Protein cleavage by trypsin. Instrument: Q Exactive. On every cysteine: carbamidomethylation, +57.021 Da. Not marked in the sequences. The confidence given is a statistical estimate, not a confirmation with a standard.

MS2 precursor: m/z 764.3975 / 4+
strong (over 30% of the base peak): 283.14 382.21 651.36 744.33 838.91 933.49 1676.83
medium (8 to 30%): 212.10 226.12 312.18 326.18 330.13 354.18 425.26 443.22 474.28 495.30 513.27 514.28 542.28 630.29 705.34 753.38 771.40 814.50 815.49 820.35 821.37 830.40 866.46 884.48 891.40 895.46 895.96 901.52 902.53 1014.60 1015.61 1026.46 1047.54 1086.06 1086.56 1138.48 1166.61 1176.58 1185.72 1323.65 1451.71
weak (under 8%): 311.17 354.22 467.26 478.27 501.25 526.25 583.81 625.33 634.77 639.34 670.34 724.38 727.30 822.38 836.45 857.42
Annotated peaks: 212.10 internal-PN | 226.12 internal-PQ | 283.14 internal-PNA | 312.18 y2 | 326.18 y5++ | 330.13 b3 | 354.18 internal-PQQ | 382.21 internal-PNAV | 425.26 y3 | 443.22 b4 | 467.26 y8++ | 495.30 internal-PNAVI | 501.25 internal-PQQF | 542.28 b5 | 630.29 internal-PQQFE | 651.36 y5 | 670.34 b6 | 724.38 y19+++ | 744.33 internal-PQQFEN | 753.38 b7-H2O | 771.40 b7 | 830.40 y14-NH3++ | 836.45 y7 | 838.91 y14++ | 866.46 b8-H2O | 884.48 b8 | 895.46 y15++ | 895.96 y15++ M+1 | 933.49 y8 | 1047.54 y9 | 1086.06 y19++ | 1086.56 y19++ M+1 | 1166.61 b11 | 1176.58 y10 | 1323.65 y11 | 1451.71 y12 | 1676.83 y14
Shortlist: {"AEELVQTIPNAVIPQQFENPANPEIHR": "confident"}
Modified residues: none | Chemical formula: C135H212N38O43 | Error: +1.3 ppm | Matched intensity: 74% | Bonds covered: 18 of 26 | Neutral mass: 3053.561 Da | Residues the ladder does not order: A1-E3, P9-A11, P14-Q15, A21-N22, P23-E24, H26-R27